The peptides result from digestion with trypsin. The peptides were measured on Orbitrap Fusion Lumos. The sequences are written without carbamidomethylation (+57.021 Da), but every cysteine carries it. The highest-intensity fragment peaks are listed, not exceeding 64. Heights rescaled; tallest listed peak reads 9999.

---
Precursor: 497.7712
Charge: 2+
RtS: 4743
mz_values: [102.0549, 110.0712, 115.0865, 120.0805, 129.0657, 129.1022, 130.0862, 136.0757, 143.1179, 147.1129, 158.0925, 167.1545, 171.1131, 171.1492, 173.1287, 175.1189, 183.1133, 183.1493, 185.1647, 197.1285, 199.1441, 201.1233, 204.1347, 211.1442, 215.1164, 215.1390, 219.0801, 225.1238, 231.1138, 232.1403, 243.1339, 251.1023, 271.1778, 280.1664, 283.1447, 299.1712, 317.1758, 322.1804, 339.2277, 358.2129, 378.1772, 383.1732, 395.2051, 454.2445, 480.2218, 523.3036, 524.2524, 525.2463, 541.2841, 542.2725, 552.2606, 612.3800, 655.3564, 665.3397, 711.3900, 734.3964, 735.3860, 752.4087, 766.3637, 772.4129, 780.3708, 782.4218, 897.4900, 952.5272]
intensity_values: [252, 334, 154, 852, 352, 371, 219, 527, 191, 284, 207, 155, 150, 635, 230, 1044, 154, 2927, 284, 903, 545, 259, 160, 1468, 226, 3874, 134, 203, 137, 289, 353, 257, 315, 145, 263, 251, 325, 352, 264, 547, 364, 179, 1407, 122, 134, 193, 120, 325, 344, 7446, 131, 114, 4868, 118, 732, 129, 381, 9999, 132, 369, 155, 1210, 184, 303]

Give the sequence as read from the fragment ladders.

Precursor record: m/z 497.7712 | charge 2+ | neutral mass 993.528 Da.

y series (read from the C-terminus; start 19.018, water plus a proton):
y1 175.1189: +156.1011 = R
y2 232.1403: +57.0214 = G
y3 395.2051: +163.0648 = Y
y4 542.2725: +147.0674 = F
y5 655.3564: +113.0839 = L/I
y6 752.4087: +97.0523 = P
From the end of the y ladder to the whole peptide (MH+): 242.13 = a mass that would fit E + L/I, or K + N

Putting the steps together: [gap 242.13]PLFYGR. This is not a full sequence. L stands for leucine or isoleucine, which have the same mass.

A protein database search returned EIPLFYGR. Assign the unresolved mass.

- EI: calculated 242.127, observed 242.13
The whole peptide comes to 993.528 Da, against 993.528 measured.

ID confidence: very high
Explained peaks:
  752.4087 y6
  542.2725 y4
  655.3564 y5
  215.1390 a2
  183.1493 internal IP-CO
  211.1442 internal IP
  395.2051 y3
  175.1189 y1
  120.0805 imm F
  358.2129 internal PLF
  136.0757 imm Y
  735.3860 y6-NH3
  378.1772 y3-NH3
  243.1339 b2
  525.2463 y4-NH3
  232.1403 y2
  102.0549 a1
  215.1164 y2-NH3
  158.0925 y1-NH3
  225.1238 b2-H2O